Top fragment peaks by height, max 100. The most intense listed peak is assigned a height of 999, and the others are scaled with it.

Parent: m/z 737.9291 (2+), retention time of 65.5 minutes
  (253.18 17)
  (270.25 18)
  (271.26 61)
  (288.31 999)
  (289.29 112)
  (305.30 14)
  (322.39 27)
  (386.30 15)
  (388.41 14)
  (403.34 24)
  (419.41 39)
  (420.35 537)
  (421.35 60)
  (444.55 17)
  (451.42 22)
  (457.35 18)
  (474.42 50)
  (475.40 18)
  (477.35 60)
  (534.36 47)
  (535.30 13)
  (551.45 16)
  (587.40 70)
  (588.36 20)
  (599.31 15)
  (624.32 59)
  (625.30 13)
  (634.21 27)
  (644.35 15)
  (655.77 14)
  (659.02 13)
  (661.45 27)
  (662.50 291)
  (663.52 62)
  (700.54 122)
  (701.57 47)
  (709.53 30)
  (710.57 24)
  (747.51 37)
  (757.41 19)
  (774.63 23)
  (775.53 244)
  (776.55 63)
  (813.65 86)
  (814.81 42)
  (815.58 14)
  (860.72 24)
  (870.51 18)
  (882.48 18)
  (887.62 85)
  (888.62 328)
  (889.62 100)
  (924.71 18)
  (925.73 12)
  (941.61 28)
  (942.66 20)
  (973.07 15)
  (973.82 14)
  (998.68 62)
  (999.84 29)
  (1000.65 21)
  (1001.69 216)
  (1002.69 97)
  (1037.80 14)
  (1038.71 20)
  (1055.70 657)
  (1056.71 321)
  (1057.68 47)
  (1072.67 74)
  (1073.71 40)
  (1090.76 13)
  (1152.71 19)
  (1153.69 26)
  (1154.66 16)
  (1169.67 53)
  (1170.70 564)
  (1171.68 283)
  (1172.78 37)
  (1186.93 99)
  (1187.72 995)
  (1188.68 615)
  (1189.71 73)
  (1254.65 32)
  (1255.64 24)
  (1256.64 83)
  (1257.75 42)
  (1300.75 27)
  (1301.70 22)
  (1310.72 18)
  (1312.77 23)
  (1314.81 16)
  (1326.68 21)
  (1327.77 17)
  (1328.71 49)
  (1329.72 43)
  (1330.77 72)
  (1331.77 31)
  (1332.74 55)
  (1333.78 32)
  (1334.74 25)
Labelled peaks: y2-17 (271.26); y2 (288.31); y3 (403.34); b1 (420.35); b1+i (421.35); b3 (661.45); b4 (774.63); b5 (887.62); y9-17 (1038.71); y9 (1055.70); y9+i (1056.71); b7 (1072.67); b7+i (1073.71); b8-18 (1169.67); b8-17 (1170.70); b8-17+i (1171.68); b8 (1187.72); b8+i (1188.68); b9 (1300.75); b9+i (1301.70)
What it could be:
1) [+304.2054]-DQLLLGQDLR, 70%
Precursor neutral mass: 1473.844 Da

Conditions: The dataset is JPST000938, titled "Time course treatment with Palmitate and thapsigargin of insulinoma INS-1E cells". Sample species: Rattus rattus. Sample details: material: INS-1E insulinoma cells; strain: INS-1E. Cleavage enzyme: trypsin. Instrument: LTQ Orbitrap Velos (fragmentation by CID). Fragment tolerance: 0.5 m/z.